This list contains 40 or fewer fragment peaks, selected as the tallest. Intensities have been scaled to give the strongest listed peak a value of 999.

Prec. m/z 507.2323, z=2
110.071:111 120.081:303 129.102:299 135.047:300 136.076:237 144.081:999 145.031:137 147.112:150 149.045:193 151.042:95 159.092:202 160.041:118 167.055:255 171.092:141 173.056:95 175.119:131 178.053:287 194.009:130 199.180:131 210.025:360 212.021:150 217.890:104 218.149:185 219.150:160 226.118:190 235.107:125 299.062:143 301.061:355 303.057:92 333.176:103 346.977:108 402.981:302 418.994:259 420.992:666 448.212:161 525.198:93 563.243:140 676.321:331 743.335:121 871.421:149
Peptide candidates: {"DGVDFFDAK": "90%"}
Formula: C46H64N10O16
Precursor error: -0.1 ppm
Cleavages seen: 4 of 8
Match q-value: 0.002
Order taken from the database: D1-G2, V3-F6
Identified fragments: 147.112 [y1 +K], 218.149 [y2 +A], 333.176 [y3 +D], 173.056 [b2 +DG], 129.102 [y1-H2O], 120.081 [imm. F]

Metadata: Enzyme used for proteolysis: trypsin. Note that the instrument was Orbitrap Fusion. Fragment peaks have been charge-reduced to 1+ wherever their charge could be determined.